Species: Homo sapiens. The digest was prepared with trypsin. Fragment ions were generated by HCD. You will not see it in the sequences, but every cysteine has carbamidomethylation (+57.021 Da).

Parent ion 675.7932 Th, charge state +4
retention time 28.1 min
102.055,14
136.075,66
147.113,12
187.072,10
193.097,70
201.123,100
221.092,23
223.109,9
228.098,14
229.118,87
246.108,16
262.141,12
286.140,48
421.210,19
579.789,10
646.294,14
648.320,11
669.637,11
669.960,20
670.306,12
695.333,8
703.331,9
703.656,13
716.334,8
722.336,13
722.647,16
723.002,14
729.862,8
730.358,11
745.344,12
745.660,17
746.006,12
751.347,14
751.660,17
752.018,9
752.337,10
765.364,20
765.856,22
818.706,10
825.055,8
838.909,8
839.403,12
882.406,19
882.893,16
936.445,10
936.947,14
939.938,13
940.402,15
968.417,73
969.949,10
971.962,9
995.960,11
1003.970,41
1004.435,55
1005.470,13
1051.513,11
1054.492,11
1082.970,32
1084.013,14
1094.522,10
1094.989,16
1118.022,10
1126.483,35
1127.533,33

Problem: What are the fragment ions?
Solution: 147.113 is y1; 262.141 is y2; 579.789 is y10++; 648.320 is y11++; 765.364 is y13++; 882.406 is y15++; 968.417 is y17++; 669.637 is y18+++; 1082.970 is y20++; 1126.483 is y21++; 229.118 is b2; 286.140 is b3; 201.123 is a2; 187.072 is EG internal; 193.097 is GY-CO internal; 221.092 is GY internal; 228.098 is SGT-H2O internal; 246.108 is SGT internal; 102.055 is E immonium; 136.075 is Y immonium

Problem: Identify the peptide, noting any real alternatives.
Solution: VEGYSGTAGDSM(ox)AYHNGRSFSTFDK
Confidence in the match: 99%

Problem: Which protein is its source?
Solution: Tenascin (TNC, P24821), residues 2103 to 2127.

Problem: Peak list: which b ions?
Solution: b2 and b3.